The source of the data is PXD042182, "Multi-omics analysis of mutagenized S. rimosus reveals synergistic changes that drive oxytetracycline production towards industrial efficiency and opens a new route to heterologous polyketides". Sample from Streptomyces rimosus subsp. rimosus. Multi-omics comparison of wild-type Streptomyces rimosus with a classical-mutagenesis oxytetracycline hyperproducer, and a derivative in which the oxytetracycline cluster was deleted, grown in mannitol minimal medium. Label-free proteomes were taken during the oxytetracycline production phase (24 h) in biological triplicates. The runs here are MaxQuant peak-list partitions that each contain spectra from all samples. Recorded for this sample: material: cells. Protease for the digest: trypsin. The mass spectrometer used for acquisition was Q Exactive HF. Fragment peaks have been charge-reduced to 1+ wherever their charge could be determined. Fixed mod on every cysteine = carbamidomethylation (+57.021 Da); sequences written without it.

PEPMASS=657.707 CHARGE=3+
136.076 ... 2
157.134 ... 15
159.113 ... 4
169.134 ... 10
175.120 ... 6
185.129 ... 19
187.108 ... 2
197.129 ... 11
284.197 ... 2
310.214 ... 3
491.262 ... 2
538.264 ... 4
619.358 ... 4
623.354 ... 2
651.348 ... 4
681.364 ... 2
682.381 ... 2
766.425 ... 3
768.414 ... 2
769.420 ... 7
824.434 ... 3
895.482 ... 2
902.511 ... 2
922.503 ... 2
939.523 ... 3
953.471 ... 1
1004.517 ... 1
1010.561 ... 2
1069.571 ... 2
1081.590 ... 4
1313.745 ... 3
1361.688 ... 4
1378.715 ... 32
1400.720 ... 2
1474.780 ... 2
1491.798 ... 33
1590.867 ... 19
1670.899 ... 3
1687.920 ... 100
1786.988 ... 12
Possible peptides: {"AIVPVLPTREEFPYAIR": "99%"}
PTMs: none
Elemental formula: C93H147N23O24
Monoisotopic mass: 1970.0989 Da
Explained intensity: 83%
Bond coverage: 8 of 16
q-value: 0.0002
Species: Streptomyces rimosus
Fragment annotation: 136.076 imm. Y, 157.134 a2+, 169.134 internal VP-CO, 175.120 y1+, 185.129 b2+, 197.129 internal VP, 284.197 b3+, 310.214 internal IVP, 619.358 y5+, 766.425 y6+, 1361.688 y11-NH3+, 1378.715 y11+, 1474.780 y12-NH3+, 1491.798 y12+, 1590.867 y13+, 1670.899 y14-NH3+, 1687.920 y14+, 1786.988 y15+